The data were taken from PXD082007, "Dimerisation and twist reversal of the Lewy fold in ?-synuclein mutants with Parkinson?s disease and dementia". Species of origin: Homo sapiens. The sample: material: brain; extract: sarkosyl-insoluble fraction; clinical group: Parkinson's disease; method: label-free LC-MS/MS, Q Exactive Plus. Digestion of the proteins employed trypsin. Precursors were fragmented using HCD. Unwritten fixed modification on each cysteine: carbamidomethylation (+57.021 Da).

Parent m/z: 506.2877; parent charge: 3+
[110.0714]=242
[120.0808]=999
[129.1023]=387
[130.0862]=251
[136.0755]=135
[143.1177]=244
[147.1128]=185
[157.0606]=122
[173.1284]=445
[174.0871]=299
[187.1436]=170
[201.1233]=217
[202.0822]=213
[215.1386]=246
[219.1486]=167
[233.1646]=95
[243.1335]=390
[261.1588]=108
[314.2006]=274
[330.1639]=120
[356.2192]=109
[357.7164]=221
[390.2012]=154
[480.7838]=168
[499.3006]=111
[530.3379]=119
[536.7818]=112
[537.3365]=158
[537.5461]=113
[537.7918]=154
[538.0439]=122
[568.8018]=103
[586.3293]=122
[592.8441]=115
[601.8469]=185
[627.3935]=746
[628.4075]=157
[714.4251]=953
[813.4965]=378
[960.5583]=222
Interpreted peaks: 120.0808 immonium F; 129.1023 y1-18; 130.0862 y1-17; 147.1128 y1; 173.1284 internal SI-28; 174.0871 a2; 201.1233 internal SI; 202.0822 b2; 215.1386 internal IE-28; 233.1646 internal LF-28; 243.1335 internal IE; 261.1588 internal LF; 314.2006 y5(2+); 330.1639 internal SIE; 356.2192 internal IEL; 357.7164 y6(2+); 390.2012 internal ELF; 480.7838 y8(2+); 530.3379 y4; 592.8441 y10-18(2+); 601.8469 y10(2+); 627.3935 y5; 714.4251 y6; 813.4965 y7; 960.5583 y8
ID: NSIELFVSPINRK
Est. probability: 99%
Other possibilities: none
Mods: none
Molecular formula: C68H113N19O20
Precursor mass error: +0.2 ppm
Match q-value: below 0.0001
From protein: Receptor-type tyrosine-protein phosphatase R (PTPRR, Q15256)
Residues: 161-173
Species: Homo sapiens
Neutral mass: 1515.841 Da